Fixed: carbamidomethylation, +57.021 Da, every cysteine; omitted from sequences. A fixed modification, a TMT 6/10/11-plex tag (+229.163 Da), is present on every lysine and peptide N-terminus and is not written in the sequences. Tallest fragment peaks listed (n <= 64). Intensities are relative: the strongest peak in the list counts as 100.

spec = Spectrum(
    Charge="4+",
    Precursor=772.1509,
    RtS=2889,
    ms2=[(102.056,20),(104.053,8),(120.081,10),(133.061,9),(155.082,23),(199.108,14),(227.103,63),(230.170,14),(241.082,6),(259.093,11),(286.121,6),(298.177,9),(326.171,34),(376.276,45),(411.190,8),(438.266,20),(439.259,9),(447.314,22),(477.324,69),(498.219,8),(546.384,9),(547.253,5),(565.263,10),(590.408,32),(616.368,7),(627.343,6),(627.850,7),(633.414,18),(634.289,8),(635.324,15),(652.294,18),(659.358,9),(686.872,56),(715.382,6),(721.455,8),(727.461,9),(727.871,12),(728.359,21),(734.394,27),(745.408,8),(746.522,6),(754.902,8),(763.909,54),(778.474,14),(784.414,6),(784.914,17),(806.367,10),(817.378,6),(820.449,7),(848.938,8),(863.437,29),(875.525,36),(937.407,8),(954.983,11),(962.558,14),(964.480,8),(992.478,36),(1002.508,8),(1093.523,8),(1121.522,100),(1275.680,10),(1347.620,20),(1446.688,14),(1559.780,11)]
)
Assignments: 102.056 -> imm E, 104.053 -> imm M, 120.081 -> imm F, 155.082 -> int(PG), 199.108 -> int(EP-CO), 227.103 -> int(EP), 230.170 -> tag ion, 241.082 -> int(EE-H2O), 259.093 -> int(EE), 286.121 -> int(PGM), 326.171 -> int(PEV), 376.276 -> y1, 411.190 -> int(PPSE), 438.266 -> y6²⁺, 439.259 -> int(PEVI), 477.324 -> y2, 498.219 -> int(PPSES), 565.263 -> int(PGPPSE), 590.408 -> y3, 635.324 -> b3, 686.872 -> y11²⁺, 715.382 -> y12²⁺, 721.455 -> y4, 734.394 -> b4, 754.902 -> y13-H2O²⁺, 763.909 -> y13²⁺, 778.474 -> y5, 820.449 -> y14²⁺, 863.437 -> b5, 875.525 -> y6, 962.558 -> y7, 964.480 -> a6, 992.478 -> b6, 1093.523 -> a7, 1121.522 -> b7, 1275.680 -> y10, 1347.620 -> b9, 1446.688 -> b10, 1559.780 -> b11
Possible identities: {"FEEVEEEPEVIPGPPSESPGMLTK": "99%"}
Modifications: only the fixed ones | Formula: C132[13C]8H219N27[15N]2O46S | Calculated monoisotopic mass: 3084.5619 Da | Share of listed intensity explained: 78% | Cleavages seen: 18 of 23 | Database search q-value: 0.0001 | Organism: Rattus norvegicus

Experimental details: Sampled organism(s): Rattus norvegicus. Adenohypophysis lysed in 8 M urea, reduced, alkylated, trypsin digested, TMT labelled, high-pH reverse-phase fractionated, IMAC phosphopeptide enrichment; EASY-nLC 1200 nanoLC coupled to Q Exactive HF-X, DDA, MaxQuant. Digest: trypsin. Method used for fragmentation: HCD.